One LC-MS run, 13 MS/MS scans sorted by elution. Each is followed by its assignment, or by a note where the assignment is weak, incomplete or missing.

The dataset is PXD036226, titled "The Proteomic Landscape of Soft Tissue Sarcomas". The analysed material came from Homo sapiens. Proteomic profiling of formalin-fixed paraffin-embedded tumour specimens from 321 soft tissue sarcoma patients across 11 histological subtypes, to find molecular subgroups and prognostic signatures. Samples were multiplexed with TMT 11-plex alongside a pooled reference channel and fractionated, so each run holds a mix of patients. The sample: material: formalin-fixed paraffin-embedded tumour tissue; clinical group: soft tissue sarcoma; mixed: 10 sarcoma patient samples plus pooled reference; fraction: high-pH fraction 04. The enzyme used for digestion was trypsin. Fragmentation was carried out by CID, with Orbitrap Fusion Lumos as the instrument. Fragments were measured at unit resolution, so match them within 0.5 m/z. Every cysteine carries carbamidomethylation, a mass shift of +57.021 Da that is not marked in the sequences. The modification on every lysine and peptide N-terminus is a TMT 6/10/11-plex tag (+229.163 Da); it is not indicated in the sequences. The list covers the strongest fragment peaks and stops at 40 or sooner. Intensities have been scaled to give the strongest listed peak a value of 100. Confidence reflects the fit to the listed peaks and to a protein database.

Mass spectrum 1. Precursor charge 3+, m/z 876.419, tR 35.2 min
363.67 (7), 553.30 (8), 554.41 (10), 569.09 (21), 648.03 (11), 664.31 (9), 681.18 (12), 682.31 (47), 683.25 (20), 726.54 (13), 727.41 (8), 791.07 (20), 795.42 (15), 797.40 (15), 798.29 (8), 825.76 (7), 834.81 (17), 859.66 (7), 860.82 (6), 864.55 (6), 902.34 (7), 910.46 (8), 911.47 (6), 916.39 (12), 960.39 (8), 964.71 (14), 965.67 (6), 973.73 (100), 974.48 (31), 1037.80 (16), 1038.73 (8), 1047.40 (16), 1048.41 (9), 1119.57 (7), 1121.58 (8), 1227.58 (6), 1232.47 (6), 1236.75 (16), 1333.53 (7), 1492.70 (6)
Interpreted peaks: 553.30 [y4], 682.31 [y5 +Q(+0.98)], 797.40 [y6 +N(+0.98)], 960.39 [y7 +Y], 1047.40 [y8 +S], 1232.47 [y10 +GQ], 1333.53 [y11 +T], 859.66 [y15++], 1121.58 [y21++], 726.54 [b5], 363.67 [b5++], 910.46 [b7 +PS], 569.09 [b9++ +PE], 648.03 [b11++ +GT], 791.07 [b14++ +TGQ], 834.81 [b15++ +S], 916.39 [b16++ +Y], 973.73 [b17++ +N(+0.98)], 1037.80 [b18++ +Q(+0.98)], 664.31 [y5-H2O], 964.71 [b17-H2O++], 795.42 [a6], 683.25 [y5 13C], 727.41 [b5 13C], 798.29 [y6 13C], 1048.41 [y8 13C]
Best match: RPGGEPSPEGTTGQSYN(+0.98)Q(+0.98)YSQR
Assignment confidence: highly likely, 85%
Could also be: RPGGEPSPEGTTGQSYN(+0.98)QYSQ(+0.98)R - less likely, 15%
The site of the modification is ambiguous.
Modified residues: deamidation on N17 and deamidation on Q18

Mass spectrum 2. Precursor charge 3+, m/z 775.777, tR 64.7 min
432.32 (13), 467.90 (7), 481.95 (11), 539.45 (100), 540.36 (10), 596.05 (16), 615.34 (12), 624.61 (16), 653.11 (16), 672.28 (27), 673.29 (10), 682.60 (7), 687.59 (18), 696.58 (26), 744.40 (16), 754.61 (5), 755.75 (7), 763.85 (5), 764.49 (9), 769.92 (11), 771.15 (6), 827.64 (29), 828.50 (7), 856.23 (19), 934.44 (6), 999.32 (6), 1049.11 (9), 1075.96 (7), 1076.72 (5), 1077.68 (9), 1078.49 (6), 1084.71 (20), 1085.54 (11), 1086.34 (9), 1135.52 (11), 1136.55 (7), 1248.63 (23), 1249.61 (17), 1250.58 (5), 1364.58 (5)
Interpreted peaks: nothing assigned
Best match: no reliable match

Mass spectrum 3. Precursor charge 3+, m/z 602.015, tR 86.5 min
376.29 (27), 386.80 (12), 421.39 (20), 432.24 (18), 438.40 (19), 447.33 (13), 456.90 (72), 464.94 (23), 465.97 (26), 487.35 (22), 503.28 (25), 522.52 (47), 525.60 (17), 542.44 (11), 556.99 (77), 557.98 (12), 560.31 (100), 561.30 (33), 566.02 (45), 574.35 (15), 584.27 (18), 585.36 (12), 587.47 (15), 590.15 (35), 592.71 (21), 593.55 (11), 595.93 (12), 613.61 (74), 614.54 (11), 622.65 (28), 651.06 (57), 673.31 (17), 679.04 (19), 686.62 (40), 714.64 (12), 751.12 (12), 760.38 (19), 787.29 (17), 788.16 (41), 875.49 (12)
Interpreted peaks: 376.29 [y1 +K], 447.33 [y2 +A], 560.31 [y3 +I], 673.31 [y4 +I], 760.38 [y5 +S], 875.49 [y6 +D], 438.40 [y6++], 464.94 [b6++], 522.52 [b7++ +D], 566.02 [b8++ +S], 679.04 [b10++ +II], 714.64 [b11++ +A], 556.99 [b8-H2O++], 595.93 [p-H2O+++], 561.30 [y3 13C]
Best match: FSM(+15.99)GFIDSIIAK selected as M+1
Assignment confidence: almost certain, 99%
Modified residues: oxidation on M3

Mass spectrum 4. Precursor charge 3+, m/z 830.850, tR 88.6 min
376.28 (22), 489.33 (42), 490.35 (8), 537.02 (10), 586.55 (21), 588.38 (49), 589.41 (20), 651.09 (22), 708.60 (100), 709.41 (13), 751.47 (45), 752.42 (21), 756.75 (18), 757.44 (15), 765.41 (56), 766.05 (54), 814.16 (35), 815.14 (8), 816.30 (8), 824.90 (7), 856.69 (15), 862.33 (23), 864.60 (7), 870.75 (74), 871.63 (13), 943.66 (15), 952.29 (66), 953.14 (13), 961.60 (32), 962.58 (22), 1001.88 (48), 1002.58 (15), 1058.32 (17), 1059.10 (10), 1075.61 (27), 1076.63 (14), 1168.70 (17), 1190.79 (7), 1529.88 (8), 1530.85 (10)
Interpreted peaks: nothing assigned
Best match: no confident match

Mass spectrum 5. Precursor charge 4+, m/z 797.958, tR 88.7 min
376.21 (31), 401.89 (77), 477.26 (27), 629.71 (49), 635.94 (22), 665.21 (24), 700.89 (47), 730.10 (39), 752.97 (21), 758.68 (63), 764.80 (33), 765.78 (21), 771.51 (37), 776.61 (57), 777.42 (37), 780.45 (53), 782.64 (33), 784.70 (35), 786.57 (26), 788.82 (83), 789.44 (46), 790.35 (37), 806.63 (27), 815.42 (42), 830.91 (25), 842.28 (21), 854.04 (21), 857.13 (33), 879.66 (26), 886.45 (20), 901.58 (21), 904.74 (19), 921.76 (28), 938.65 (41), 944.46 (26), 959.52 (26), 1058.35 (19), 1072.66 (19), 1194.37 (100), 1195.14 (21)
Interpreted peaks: nothing assigned
Best match: no peptide assigned

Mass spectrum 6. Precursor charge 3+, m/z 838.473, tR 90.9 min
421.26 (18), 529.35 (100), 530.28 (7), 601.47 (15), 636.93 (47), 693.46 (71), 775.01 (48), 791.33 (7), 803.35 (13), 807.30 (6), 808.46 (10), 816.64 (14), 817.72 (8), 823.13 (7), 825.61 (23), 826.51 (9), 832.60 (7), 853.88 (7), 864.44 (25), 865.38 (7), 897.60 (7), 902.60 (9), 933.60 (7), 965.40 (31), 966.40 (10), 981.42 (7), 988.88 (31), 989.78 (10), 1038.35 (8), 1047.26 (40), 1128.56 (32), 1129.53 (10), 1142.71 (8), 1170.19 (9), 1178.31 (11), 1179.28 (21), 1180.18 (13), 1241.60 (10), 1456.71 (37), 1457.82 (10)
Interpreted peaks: nothing assigned
Best match: not identified

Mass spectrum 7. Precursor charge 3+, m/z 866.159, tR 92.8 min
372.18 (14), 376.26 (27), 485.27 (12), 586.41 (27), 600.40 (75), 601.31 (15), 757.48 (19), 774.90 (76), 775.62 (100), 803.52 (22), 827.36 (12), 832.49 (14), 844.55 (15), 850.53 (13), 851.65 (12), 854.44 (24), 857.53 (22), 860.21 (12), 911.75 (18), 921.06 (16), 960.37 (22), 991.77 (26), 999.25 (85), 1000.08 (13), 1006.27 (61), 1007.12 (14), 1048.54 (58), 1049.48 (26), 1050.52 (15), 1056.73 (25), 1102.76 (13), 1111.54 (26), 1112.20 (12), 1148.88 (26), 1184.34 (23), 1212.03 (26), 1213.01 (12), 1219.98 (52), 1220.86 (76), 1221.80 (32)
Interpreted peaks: 376.26 [y1 +K], 586.41 [y3 +PI], 757.48 [y5 +GN], 844.55 [y6 +S], 774.90 [y10++], 832.49 [y11++ +D], 999.25 [y13++ +WF], 1056.73 [y14++ +D], 1148.88 [y16++ +AI], 372.18 [b2 +AA], 485.27 [b3 +I], 600.40 [b4 +D], 1048.54 [b7 +WFD], 803.52 [b10++ +GKE(+14.02)], 1006.27 [b14++], 1111.54 [b16++ +PI], 860.21 [p-H2O+++], 601.31 [b4 13C], 1049.48 [b7 13C]
Best match: AAIDWFDGKE(+14.02)FSGNPIK
Assignment confidence: highly likely, 85%
Could also be: another sequence or form - less likely, 15%
Modified residues: methylation on E10

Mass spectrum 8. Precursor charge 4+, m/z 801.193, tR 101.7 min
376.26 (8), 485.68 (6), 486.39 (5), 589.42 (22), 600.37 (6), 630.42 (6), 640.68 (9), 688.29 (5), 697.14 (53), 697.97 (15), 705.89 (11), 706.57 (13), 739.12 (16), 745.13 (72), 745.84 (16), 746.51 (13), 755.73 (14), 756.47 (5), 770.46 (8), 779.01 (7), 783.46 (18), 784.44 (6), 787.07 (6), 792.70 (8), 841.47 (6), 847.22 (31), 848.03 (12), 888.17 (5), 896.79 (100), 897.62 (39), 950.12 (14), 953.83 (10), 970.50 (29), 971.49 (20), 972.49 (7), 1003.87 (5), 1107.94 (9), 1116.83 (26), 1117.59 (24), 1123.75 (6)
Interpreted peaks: 745.84 [y14++], 847.22 [y16++ +N(+0.98)S], 896.79 [y17++ +V], 1003.87 [y19++ +TI], 1116.83 [y21++ +PE], 745.13 [y21+++], 600.37 [b4], 770.46 [b6 +LG], 841.47 [b7 +A], 970.50 [b8 +E], 705.89 [b12++], 971.49 [b8 13C]
Best match: AGLELGAEPETIVN(+0.98)SGLISPEGLAIDHIR
Assignment confidence: more likely than not, 65%
Could also be: another sequence or form - less likely, 35%

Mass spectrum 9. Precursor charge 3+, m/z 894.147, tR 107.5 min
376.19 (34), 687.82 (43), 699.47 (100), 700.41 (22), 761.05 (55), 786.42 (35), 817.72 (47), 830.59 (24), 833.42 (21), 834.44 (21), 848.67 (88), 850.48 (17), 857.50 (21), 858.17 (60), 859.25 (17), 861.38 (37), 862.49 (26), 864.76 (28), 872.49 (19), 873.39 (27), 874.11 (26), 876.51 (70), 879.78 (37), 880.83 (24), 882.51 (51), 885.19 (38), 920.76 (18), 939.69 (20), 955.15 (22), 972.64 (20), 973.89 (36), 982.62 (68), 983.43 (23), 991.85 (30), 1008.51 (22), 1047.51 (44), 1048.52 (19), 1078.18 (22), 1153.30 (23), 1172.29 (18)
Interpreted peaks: 376.19 [y1 +K], 699.47 [y4 +PLL], 786.42 [y5 +S], 1047.51 [y7 +CT], 833.42 [b5], 687.82 [b10++], 761.05 [b11++ +F], 817.72 [b12++ +I], 991.85 [b15++ +CTS], 1153.30 [b18++ +PLL], 982.62 [b15-H2O++], 700.41 [y4 13C], 1048.52 [y7 13C]
Best match: EMN(+0.98)DLPDTQVFICTSPLLK
Assignment confidence: more likely than not, 70%
Could also be: EMNDLPDTQ(+0.98)VFICTSPLLK - less likely, 5%; another sequence or form - less likely, 25%
The site of the modification is ambiguous.

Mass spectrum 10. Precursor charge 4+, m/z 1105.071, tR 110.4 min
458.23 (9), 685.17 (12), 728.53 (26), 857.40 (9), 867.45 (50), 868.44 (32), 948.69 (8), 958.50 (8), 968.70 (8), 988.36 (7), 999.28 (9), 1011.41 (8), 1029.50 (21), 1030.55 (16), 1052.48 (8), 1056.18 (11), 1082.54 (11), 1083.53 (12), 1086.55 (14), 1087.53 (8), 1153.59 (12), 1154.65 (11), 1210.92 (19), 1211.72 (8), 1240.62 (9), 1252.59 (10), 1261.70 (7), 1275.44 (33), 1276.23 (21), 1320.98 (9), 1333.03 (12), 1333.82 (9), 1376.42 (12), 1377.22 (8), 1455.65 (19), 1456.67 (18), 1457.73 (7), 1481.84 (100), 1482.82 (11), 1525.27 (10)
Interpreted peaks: 458.23 [y4], 867.45 [y8], 1082.54 [y10 +SQ], 1153.59 [y11 +A], 1252.59 [y12 +V], 948.69 [y18++], 999.28 [y19++ +T], 1275.44 [y24++], 1333.03 [y25++ +D], 1376.42 [y26++ +S], 857.40 [b5], 958.50 [b6 +T], 1029.50 [b7 +A], 1086.55 [b8 +G], 1455.65 [b12], 728.53 [b12++], 1210.92 [b21++], 1011.41 [b7-H2O], 868.44 [y8 13C], 1030.55 [b7 13C], 1087.53 [b8 13C], 1456.67 [b12 13C]
Best match: YTLSYTAGPQGSPLSDPDVQITGNN(+0.98)IMLVASQPALQGPER selected as M+1
Assignment confidence: less likely, 35%
Could also be: YTLSYTAGPQGSPLSDPDVQ(+0.98)ITGNNIMLVASQPALQGPER selected as M+1 - less likely, 20%; YTLSYTAGPQGSPLSDPDVQ(+0.98)ITGNN(+0.98)IMLVASQPALQGPER - less likely, 5%; YTLSYTAGPQGSPLSDPDVQ(+0.98)ITGN(+0.98)NIMLVASQPALQGPER - less likely, 5%; another sequence or form - less likely, 35%

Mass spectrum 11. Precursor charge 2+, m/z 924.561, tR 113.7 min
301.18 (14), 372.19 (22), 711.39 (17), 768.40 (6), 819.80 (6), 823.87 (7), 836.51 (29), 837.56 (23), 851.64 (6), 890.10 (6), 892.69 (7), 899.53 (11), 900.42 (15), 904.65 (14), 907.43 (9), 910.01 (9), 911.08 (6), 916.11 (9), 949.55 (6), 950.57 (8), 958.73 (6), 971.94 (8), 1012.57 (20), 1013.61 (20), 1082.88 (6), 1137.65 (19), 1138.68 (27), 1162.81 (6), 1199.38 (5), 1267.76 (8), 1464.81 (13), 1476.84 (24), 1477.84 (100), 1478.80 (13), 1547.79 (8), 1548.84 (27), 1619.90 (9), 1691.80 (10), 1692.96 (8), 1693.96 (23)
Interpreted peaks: 836.51 [y8], 949.55 [y9 +L], 1137.65 [y11 +GM], 1476.84 [y14 +PLQ(+0.98)], 1547.79 [y15 +A], 301.18 [b1 +A], 372.19 [b2 +A], 711.39 [b5 +PLQ(+0.98)], 768.40 [b6 +G], 899.53 [b7 +M], 1012.57 [b8 +L], 1138.68 [a10]
Best match: AAPLQ(+0.98)GMLPGLLAPLR
Assignment confidence: highly likely, 85%
Could also be: another sequence or form - less likely, 15%
Modified residues: deamidation on Q5

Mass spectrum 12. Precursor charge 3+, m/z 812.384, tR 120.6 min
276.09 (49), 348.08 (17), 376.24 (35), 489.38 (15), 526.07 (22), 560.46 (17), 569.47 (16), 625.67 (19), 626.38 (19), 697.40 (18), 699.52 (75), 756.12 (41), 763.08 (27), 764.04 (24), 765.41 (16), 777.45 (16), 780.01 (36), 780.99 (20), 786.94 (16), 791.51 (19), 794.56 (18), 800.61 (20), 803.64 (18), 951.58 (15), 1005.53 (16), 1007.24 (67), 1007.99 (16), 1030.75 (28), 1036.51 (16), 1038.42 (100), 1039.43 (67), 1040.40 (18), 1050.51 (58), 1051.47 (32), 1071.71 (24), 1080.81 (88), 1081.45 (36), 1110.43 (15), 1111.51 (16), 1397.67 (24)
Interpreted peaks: 276.09 [y2 +PC], 1038.42 [y9], 765.41 [b5], 951.58 [b7 +EG], 1050.51 [b8 +V], 569.47 [b9++ +S], 1397.67 [b11 +ME], 699.52 [b11++], 1007.24 [b17++], 1080.81 [b18++ +F], 1071.71 [b18-H2O++], 1039.43 [y9 13C], 1051.47 [b8 13C]
Best match: DFSSVEGVSMEPGTFNVFPC
Assignment confidence: highly likely, 90%
Modified residues: only the fixed ones
Peptide ends: one end was not made by the enzyme

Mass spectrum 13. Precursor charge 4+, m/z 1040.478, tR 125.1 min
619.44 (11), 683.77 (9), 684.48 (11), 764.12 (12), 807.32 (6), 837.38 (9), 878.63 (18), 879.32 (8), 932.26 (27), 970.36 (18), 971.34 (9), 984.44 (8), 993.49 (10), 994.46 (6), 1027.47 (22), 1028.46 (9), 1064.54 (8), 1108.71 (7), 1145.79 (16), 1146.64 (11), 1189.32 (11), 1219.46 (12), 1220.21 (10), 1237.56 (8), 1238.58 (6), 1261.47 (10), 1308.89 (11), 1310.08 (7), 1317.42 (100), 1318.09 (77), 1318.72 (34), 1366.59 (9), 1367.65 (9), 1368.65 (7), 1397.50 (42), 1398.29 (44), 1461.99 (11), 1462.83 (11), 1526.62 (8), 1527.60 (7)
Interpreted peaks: 837.38 [y7], 993.49 [y9 +GV], 1145.79 [y21++], 1317.42 [y24++ +PVF], 1397.50 [y25++ +C], 1461.99 [y26++ +E], 807.32 [b4], 970.36 [b5 +Y], 1027.47 [b6 +G], 1237.56 [b8 +PL], 1366.59 [b9 +E], 1526.62 [b10 +C], 1367.65 [b21++], 619.44 [a3 or b8++], 1219.46 [b8-H2O or y22++], 971.34 [b5 13C], 994.46 [y9 13C], 1028.46 [b6 13C], 1238.58 [b8 13C], 1527.60 [b10 13C]
Best match: CPCCYGPLECPVFPTELAFALDTSEGVNQDTFGR, carrying a sodium ion in place of a proton (+21.982 Da) at an undetermined site
Assignment confidence: about even, 40%
Could also be: another sequence or form - about even, 60%